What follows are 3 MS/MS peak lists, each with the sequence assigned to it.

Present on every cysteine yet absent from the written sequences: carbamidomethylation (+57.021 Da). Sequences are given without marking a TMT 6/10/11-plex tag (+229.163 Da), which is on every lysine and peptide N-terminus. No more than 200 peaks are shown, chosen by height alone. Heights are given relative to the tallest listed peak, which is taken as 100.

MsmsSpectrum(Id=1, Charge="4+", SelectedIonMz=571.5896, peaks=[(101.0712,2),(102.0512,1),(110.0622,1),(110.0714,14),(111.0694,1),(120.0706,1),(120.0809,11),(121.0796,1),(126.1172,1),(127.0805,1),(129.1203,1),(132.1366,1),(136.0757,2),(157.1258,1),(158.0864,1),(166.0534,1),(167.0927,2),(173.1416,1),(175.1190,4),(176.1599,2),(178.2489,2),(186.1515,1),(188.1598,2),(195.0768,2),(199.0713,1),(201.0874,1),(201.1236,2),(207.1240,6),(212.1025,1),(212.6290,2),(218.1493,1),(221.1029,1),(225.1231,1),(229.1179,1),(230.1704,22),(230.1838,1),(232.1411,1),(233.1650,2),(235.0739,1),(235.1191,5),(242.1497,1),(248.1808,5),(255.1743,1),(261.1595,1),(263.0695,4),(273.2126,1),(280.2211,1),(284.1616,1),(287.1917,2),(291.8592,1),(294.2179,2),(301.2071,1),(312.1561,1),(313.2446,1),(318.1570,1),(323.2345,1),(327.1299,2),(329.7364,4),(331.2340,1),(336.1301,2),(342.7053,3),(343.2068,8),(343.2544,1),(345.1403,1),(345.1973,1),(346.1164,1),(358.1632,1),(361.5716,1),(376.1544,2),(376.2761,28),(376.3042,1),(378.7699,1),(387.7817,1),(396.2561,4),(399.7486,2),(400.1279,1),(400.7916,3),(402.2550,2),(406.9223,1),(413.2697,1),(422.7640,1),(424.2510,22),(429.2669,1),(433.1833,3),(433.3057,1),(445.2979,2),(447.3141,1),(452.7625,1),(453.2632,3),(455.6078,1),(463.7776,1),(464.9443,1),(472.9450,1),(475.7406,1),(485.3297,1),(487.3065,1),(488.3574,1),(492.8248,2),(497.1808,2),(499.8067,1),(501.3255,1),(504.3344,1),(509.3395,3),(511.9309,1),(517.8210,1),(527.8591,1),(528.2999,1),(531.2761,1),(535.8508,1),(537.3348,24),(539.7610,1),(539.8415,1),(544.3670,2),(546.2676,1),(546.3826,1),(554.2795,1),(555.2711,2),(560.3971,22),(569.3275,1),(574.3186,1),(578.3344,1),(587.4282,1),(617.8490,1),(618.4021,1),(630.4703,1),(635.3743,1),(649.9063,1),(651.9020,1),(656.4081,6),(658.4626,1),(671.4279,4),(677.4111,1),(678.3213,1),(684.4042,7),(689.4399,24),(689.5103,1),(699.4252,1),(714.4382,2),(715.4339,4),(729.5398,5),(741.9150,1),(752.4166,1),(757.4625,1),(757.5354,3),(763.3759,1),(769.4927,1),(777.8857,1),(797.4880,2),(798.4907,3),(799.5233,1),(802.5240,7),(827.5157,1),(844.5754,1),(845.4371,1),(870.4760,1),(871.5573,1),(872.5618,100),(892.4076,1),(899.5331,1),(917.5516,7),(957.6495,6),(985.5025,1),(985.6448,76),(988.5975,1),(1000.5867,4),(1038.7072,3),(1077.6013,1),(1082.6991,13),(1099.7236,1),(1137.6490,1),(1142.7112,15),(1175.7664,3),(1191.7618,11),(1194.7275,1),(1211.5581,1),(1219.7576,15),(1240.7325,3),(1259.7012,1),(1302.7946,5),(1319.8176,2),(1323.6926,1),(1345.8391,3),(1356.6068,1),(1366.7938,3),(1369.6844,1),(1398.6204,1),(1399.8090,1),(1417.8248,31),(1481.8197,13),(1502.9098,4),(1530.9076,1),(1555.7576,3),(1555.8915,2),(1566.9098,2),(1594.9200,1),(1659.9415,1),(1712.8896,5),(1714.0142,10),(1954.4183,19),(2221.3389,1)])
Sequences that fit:
1. KAVDIPHM[+15.9949]DIEALK (95%)
Elemental formula: C94[13C]12H178N21[15N]3O28S
Calculated monoisotopic mass: 2282.3277 Da
Cleavages seen: 12 of 13
Order not shown by the fragments: A12-L13
Assigned peaks: 376.2761: y1, 560.3971: y3, 689.4399: y4, 802.5240: y5, 917.5516: y6, 587.4282: b1, 294.2179: b1 2+, 658.4626: b2, 329.7364: b2 2+, 757.5354: b3, 872.5618: b4, 985.6448: b5, 1082.6991: b6, 1219.7576: b7, 1366.7938: b8, 1481.8197: b9, 671.4279: y4-H2O, 899.5331: y6-H2O, 1000.5867: y7-CH4SO, 1137.6490: y8-CH4SO, 1302.7946: b8-CH4SO, 1417.8248: b9-CH4SO, 1530.9076: b10-CH4SO, 1659.9415: b11-CH4SO, 630.4703: a2, 729.5398: a3, 957.6495: a5, 1191.7618: a7, 201.0874: int(EA), 201.1236: int(DI-CO), 207.1240: int(PH-CO), 229.1179: int(DI), 235.0739: int(M[+15.9949]D-CO), 235.1191: int(PH), 263.0695: int(M[+15.9949]D), 358.1632: int(DIE), 376.1544: int(M[+15.9949]DI), 400.1279: int(HM[+15.9949]D), 497.1808: int(PHM[+15.9949]D), 110.0714: Imm-H, 230.1704: intact tag, 126.1172: reporter

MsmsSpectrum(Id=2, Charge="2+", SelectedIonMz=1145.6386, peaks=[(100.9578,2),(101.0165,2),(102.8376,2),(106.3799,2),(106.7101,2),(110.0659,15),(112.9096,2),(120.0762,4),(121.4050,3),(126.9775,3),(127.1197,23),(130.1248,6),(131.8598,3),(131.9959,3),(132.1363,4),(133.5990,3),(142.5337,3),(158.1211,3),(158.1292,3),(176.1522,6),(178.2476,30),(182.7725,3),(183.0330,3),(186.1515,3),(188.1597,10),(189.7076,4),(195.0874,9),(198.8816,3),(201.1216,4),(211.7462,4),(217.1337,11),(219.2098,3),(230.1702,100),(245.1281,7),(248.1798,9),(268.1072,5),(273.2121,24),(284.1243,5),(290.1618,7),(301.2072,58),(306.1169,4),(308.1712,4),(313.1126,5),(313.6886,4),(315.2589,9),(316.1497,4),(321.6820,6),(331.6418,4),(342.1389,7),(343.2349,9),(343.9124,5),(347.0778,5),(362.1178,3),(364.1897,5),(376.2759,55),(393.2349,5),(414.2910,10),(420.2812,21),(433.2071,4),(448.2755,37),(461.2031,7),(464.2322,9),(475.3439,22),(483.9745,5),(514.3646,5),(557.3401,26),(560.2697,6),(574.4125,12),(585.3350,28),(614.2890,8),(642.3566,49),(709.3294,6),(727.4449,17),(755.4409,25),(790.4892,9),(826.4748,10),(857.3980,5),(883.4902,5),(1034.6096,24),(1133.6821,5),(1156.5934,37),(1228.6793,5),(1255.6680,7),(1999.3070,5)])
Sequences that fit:
1. AFHGLAGGTDVPFSEVVK as its M+1 isotope (99%)
Elemental formula: C100[13C]8H167N23[15N]2O29
Calculated monoisotopic mass: 2288.2571 Da
Cleavages seen: 12 of 17
Order not shown by the fragments: G7-D10, P12-F13, S14-E15
Assigned peaks: 376.2759: y1, 475.3439: y2, 574.4125: y3, 790.4892: y5, 1034.6096: y7, 1133.6821: y8, 301.2072: b1, 448.2755: b2, 585.3350: b3, 642.3566: b4, 755.4409: b5, 826.4748: b6, 1156.5934: b10, 1255.6680: b11, 273.2121: a1, 420.2812: a2, 557.3401: a3, 727.4449: a5, 195.0874: int(HG), 217.1337: int(PF-CO), 245.1281: int(PF), 308.1712: int(HGL), 316.1497: int(TDV), 461.2031: int(PFSE), 560.2697: int(PFSEV), 230.1702: intact tag, 127.1197: reporter

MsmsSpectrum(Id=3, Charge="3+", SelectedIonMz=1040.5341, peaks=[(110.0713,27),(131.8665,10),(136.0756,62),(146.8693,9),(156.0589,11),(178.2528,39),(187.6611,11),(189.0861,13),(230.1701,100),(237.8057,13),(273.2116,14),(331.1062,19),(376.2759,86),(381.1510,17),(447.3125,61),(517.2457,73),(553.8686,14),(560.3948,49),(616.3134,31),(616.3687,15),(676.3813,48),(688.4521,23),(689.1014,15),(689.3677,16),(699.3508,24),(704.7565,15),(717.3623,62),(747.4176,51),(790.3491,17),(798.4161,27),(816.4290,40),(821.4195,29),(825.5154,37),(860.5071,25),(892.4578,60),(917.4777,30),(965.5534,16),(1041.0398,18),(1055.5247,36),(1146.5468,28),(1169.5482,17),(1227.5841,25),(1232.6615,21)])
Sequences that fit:
1. VSSSSSGAYGGGYGGVLTASDGLLAGNEK (90%)
Elemental formula: C128[13C]8H217N33[15N]2O48
Calculated monoisotopic mass: 3118.5824 Da
Cleavages seen: 9 of 28
Order not shown by the fragments: V1-G7, G12-A19, S20-L23, G26-E28
Assigned peaks: 376.2759: y1, 676.3813: y4, 747.4176: y5, 860.5071: y6, 1232.6615: y10, 821.4195: b7, 892.4578: b8, 1055.5247: b9, 1169.5482: b11, 136.0756: Imm-Y, 230.1701: intact tag

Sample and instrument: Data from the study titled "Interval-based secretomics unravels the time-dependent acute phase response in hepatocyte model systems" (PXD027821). The sample was sourced from Homo sapiens. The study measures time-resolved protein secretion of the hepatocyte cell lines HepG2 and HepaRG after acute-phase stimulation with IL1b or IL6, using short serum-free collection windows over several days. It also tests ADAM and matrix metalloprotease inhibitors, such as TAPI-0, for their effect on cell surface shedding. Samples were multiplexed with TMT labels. Enzyme used for proteolysis: trypsin. Run on Q Exactive.